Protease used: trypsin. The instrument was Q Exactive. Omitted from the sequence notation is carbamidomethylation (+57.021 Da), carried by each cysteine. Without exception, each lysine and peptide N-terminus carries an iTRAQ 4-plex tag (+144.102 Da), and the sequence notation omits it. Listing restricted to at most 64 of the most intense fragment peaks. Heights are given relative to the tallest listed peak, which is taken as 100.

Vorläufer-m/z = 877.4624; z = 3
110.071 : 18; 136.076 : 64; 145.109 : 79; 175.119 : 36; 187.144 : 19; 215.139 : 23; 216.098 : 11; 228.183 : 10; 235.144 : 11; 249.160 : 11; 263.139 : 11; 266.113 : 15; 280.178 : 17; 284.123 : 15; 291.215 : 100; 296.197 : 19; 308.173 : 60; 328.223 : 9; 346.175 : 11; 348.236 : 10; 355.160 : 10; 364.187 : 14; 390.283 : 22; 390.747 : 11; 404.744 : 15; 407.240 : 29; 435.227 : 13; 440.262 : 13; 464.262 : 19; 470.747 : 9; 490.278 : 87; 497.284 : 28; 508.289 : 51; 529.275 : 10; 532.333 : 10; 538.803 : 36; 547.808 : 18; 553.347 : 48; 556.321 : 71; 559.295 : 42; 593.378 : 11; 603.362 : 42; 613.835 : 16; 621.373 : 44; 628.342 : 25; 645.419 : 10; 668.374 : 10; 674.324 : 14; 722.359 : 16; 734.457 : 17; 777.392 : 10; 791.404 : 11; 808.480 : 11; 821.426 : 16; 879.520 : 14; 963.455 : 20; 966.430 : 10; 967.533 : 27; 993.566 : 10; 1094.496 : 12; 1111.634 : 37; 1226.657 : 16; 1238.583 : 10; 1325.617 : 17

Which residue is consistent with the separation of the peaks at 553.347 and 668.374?
That is a gap of 115.027, so it matches aspartate (D) (residue mass 115.027).

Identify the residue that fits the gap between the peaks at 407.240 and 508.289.
With a residue mass of 101.048, threonine (T) matches the gap of 101.049.

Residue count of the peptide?
18 residues long.

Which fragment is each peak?
y1 291.215; y2 390.283; y3 553.347; y4 668.374; y7 1111.634; y7^2+ 556.321; y8 1226.657; y8^2+ 613.835; b1 308.173; b2 407.240; b3 508.289; b4 621.373; b5 734.457; y7-17^2+ 547.808; b3-18 490.278; b4-18 603.362; a1 280.178; a4 593.378; internal TL-28 187.144; internal TL 215.139; internal TN 216.098; internal YV-28 235.144; internal YV 263.139; internal TLI 328.223; internal N(deam)GKN 559.295; immonium Y 136.076; cleaved tag 145.109

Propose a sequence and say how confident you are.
{"YVTLIYTNYEN(deam)GKNDYVK": 0.99}

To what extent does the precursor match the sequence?
Error in ppm: +0.5 (calculated m/z 877.4620).

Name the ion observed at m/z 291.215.
It is y1 at m/z 291.215: the last residue (K), charge 1+.